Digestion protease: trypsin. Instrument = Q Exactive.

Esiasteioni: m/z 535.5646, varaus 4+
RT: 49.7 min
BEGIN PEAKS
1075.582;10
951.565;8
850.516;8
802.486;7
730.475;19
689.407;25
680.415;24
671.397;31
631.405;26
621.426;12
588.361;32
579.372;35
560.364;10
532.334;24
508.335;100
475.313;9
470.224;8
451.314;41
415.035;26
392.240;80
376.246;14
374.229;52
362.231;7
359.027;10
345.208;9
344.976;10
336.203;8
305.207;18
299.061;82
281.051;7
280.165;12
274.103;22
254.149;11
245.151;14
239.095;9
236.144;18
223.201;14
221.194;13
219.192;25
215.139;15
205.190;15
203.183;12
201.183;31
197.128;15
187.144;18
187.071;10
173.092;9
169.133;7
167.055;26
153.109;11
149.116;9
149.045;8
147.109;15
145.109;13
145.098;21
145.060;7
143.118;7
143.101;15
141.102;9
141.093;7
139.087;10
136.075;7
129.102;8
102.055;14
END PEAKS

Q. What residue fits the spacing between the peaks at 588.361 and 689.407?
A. A gap of 101.046 fits threonine (T), residue mass 101.048.

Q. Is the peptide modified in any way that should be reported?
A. Modified: yes (an iTRAQ 8-plex tag on the N-terminus and an iTRAQ 8-plex tag on K16).

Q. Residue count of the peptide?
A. 16 residues long.

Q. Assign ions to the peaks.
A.
| m/z | ion |
|---|---|
| 451.314 | y1 +K[+304.2054] |
| 508.335 | y2 +G |
| 579.372 | y3 +A |
| 680.415 | y4 +T |
| 850.516 | y6 +GL |
| 951.565 | y7 +T |
| 392.240 | b1 +[+304.2054]-S |
| 588.361 | b3 +PV |
| 689.407 | b4 +T |
| 802.486 | b5 +L |
| 1075.582 | b8 +SGE |
| 671.397 | b4-H2O |
| 560.364 | a3 |
| 102.055 | immonium E |
| 305.207 | whole tag |

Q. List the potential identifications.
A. [+304.2054]-SPVTLSGEITGLTAGK[+304.2054] (almost certain, 99%)

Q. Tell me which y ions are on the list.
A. y1, y2, y3, y4, y6 and y7.

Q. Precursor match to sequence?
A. The m/z should be 535.5675 in theory, so the error is -5.4 ppm.

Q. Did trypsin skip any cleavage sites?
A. No site was missed.

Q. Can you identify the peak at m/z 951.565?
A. Peak m/z 951.565 -> y7: the last 7 residues (TGLTAGK), charge 1+.